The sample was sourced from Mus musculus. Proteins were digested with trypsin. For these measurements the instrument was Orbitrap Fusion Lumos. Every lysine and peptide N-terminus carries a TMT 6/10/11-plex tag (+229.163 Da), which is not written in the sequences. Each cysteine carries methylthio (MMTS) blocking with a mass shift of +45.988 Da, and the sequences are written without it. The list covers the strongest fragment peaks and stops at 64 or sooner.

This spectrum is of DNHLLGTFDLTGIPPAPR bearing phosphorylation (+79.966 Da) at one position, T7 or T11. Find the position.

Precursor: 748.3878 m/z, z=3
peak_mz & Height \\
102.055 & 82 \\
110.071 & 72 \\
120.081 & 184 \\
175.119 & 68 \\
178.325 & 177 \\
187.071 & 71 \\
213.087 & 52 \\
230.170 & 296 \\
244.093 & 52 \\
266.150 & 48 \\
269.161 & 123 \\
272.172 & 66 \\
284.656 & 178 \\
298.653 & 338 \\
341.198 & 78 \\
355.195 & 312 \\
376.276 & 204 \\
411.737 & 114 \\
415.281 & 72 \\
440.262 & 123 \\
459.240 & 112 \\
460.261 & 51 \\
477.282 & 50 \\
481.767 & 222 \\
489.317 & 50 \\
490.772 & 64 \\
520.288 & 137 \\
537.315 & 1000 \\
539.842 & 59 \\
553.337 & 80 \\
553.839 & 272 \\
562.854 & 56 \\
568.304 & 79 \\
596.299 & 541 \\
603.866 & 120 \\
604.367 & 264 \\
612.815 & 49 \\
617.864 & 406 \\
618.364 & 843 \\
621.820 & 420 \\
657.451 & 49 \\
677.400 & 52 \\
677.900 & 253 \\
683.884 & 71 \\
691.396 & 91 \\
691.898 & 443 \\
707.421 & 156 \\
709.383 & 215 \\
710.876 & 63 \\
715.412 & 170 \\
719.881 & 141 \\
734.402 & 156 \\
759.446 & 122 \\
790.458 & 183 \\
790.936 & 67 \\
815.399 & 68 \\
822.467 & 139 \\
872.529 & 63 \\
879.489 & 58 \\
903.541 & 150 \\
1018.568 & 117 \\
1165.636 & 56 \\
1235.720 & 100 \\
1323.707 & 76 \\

The observation of b7(2+) at 490.772 and b9(2+) at 621.820 is consistent with T11 and inconsistent with T7. Position of the modification: T11. Written out: DNHLLGTFDLT[+79.9663]GIPPAPR.

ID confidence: 99%
Peak assignments: 110.071 H immonium; 120.081 F immonium; 175.119 y1; 230.170 cleaved tag; 266.150 internal PPA; 269.161 y5(2+); 272.172 y2; 298.653 b3(2+); 355.195 b4(2+); 411.737 b5(2+); 440.262 y4; 459.240 b2; 481.767 b7-H2O(2+); 490.772 b7(2+); 520.288 y5-NH3; 537.315 y5; 568.304 a3; 596.299 b3; 612.815 b9-H2O(2+); 621.820 b9(2+); 707.421 y7; 709.383 b4; 719.881 b11-H3PO4(2+); 790.458 y8-H3PO4; 822.467 b5; 879.489 b6; 903.541 y9-H3PO4; 1018.568 y10-H3PO4; 1165.636 y11-H3PO4; 1323.707 y13-H3PO4